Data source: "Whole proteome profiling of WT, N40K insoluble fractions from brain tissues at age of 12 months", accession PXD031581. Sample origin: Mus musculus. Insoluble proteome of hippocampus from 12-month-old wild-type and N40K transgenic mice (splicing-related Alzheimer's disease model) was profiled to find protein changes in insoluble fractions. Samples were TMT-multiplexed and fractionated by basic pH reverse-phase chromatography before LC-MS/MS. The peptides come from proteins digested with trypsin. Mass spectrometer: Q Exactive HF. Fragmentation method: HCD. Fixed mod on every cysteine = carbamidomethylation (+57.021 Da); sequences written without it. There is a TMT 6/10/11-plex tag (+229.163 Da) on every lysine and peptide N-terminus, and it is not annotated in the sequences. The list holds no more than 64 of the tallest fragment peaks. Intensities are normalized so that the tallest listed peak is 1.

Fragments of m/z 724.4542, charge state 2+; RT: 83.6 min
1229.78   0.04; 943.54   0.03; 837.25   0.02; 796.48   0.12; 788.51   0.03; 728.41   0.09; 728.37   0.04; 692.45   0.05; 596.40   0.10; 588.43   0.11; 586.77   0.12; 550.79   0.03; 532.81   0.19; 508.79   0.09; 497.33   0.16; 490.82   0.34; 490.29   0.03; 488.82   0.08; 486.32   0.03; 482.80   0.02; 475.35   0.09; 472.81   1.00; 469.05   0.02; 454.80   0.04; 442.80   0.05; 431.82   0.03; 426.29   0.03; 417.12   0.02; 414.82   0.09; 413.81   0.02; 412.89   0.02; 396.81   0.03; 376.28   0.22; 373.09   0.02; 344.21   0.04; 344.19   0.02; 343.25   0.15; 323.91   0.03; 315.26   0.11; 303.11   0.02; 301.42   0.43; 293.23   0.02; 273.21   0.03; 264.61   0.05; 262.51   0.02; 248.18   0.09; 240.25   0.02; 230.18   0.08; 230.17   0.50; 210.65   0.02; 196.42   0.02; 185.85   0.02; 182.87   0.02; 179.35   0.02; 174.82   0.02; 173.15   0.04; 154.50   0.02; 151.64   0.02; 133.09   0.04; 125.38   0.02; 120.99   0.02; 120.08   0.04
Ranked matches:
1) LM(+15.99)AVAELVK 90%
Mods: oxidation on M2; Elemental formula: C60[13C]8H120N12[15N]2O17S; Calculated monoisotopic mass: 1446.8886 Da; Matched intensity: 32%; Cleavages seen: 6 of 8; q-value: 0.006; Protein's organism: Mus musculus; Precursor neutral mass: 1446.894 Da
Fragment matches: 230.17 [tag ion]; 376.28 [y1]; 497.33 [b3-CH4SO]; 343.25 [b1]; 796.48 [b6-CH4SO]; 588.43 [y3]; 315.26 [a1]; 596.40 [b4-CH4SO]; 475.35 [y2]; 692.45 [prec-CH4SO^2]; 490.29 [b2]; 426.29 [b2-CH4SO]; 788.51 [y5]